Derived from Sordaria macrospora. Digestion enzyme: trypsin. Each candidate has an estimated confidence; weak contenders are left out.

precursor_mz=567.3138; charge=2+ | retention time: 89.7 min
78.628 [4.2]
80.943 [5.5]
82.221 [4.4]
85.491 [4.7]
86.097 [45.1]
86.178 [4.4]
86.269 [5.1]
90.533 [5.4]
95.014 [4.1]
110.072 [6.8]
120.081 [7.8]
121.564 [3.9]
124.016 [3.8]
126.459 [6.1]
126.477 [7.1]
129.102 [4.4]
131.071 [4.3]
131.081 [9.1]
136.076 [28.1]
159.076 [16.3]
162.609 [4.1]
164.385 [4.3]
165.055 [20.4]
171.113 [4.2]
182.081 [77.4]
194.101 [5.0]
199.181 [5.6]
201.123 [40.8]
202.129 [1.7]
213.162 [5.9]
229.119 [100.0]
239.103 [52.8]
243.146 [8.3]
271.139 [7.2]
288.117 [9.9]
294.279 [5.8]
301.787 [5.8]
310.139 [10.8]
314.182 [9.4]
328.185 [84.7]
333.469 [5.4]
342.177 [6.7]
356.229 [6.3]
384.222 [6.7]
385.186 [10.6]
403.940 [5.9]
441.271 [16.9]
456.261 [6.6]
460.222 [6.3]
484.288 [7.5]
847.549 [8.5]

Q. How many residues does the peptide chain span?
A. 12 amino acid residues.

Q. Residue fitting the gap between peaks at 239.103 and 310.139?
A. Here the gap is 71.036, a match for alanine (A) with its residue mass of 71.037.

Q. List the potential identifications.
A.
1. DLVIIGGGVAGY: 99%

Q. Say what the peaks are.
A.
  86.097 imm(L/I)
  136.076 imm(Y)
  171.113 IG internal
  182.081 y1
  201.123 a2
  213.162 LV internal
  229.119 b2
  239.103 y2
  271.139 GGGV internal
  310.139 y3
  328.185 b3
  441.271 b4

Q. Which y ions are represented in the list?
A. y1, y2 and y3.

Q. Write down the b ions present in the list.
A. b2, b3 and b4.

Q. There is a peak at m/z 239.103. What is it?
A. Peak m/z 239.103 -> y2: the last 2 residues (GY), charge 1+.

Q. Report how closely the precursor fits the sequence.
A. The error is +0.2 ppm, given a calculated m/z of 567.3137.